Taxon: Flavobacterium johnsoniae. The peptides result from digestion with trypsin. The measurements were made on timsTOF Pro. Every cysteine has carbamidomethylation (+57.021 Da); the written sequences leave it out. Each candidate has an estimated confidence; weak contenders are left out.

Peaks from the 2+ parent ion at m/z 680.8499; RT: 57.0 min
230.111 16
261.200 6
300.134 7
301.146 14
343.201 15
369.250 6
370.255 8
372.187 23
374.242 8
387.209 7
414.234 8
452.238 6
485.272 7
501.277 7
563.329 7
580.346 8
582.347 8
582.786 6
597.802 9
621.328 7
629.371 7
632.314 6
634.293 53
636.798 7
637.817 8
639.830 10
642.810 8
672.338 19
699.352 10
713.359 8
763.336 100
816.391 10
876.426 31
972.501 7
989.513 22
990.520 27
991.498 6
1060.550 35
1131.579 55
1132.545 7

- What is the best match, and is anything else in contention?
    TQAALLEAMQER | 0.99

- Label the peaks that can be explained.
  763.34 -> y6+ | 1131.58 -> y10+ | 634.29 -> y5+ | 1060.55 -> y9+ | 876.43 -> y7+ | 372.19 -> b4+ | 989.51 -> y8+ | 672.34 -> precursor-NH3++ | 230.11 -> b2+ | 301.15 -> b3+ | 580.35 -> b6-H2O+ | 485.27 -> b5+ | 621.33 -> y11-H2O++ | 972.50 -> y8-NH3+ | 369.25 -> internal-AALL

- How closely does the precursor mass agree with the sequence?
  The calculated m/z comes out at 680.8481, for an error of +2.6 ppm.

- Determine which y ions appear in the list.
  y5, y6, y7, y8, y9 and y10.

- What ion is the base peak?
  m/z 763.336 is y6+: the last 6 residues (EAMQER), charge 1+.

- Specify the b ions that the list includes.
  b2, b3, b4 and b5.